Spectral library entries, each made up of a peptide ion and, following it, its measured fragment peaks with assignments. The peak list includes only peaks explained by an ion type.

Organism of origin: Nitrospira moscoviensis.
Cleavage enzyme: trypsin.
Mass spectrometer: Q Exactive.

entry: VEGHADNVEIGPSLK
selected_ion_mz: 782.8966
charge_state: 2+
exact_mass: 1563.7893
mz | Intensity | assignment
:-: | :-: | :-:
110.071 | 46 | immonium H
129.101 | 36 | y1-H2O
130.085 | 23 | y1-NH3
147.111 | 39 | y1
167.092 | 32 | internal GH-CO
195.087 | 49 | internal GH
201.123 | 20 | a2
444.279 | 58 | y4
494.238 | 21 | b5
501.301 | 100 | y5
609.263 | 23 | b6
614.384 | 54 | y6
723.308 | 23 | b7
822.376 | 23 | b8
951.412 | 30 | b9
1064.482 | 28 | b10
1071.572 | 27 | y10
1142.599 | 62 | y11
Confidence: 0.99

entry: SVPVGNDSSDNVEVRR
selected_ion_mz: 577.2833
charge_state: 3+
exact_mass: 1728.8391
mz | Intensity | assignment
:-: | :-: | :-:
159.112 | 60 | a2
169.132 | 75 | internal VP-CO
175.118 | 35 | y1
187.106 | 9 | b2
197.127 | 18 | internal VP
215.647 | 3 | y3²⁺
254.151 | 3 | internal PVG
314.193 | 3 | y2-NH3
386.723 | 25 | y6²⁺
413.261 | 4 | y3-NH3
430.286 | 7 | y3
515.251 | 10 | y14³⁺
531.267 | 32 | y9²⁺
542.304 | 7 | y4-NH3
588.779 | 3 | y10²⁺
589.284 | 4 | y10²⁺ 13C
645.802 | 4 | y11²⁺
665.308 | 5 | y12-H2O²⁺
665.802 | 8 | y12-NH3²⁺
674.310 | 100 | y12²⁺
715.336 | 3 | y13-NH3²⁺
723.845 | 38 | y13²⁺
772.367 | 35 | y14²⁺
Confidence: 0.99

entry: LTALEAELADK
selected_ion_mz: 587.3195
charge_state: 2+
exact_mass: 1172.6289
mz | Intensity | assignment
:-: | :-: | :-:
84.081 | 5 | immonium K-NH3
86.097 | 100 | immonium L/I
102.055 | 4 | immonium E
129.102 | 9 | y1-H2O
130.086 | 3 | y1-NH3
145.096 | 9 | internal TA-CO
147.112 | 10 | y1
157.133 | 17 | internal AL-CO
173.091 | 11 | internal TA
185.127 | 14 | internal AL
187.143 | 51 | a2
197.128 | 44 | b2-H2O
201.086 | 7 | internal EA
215.138 | 25 | b2
243.133 | 9 | internal LE
262.139 | 16 | y2
268.164 | 40 | b3-H2O
286.175 | 9 | b3
300.155 | 4 | internal LAD
312.118 | 3 | internal EAE-H2O
314.169 | 13 | internal ALE
330.128 | 6 | internal EAE
333.174 | 19 | y3
385.204 | 5 | internal ALEA
415.215 | 3 | internal TALE
443.211 | 7 | internal LEAE
446.260 | 16 | y4
557.291 | 3 | y5-H2O
575.297 | 8 | y5
646.338 | 22 | y6
757.366 | 5 | y7-H2O
775.379 | 25 | y7
888.463 | 15 | y8
959.494 | 23 | y9
Confidence: 0.99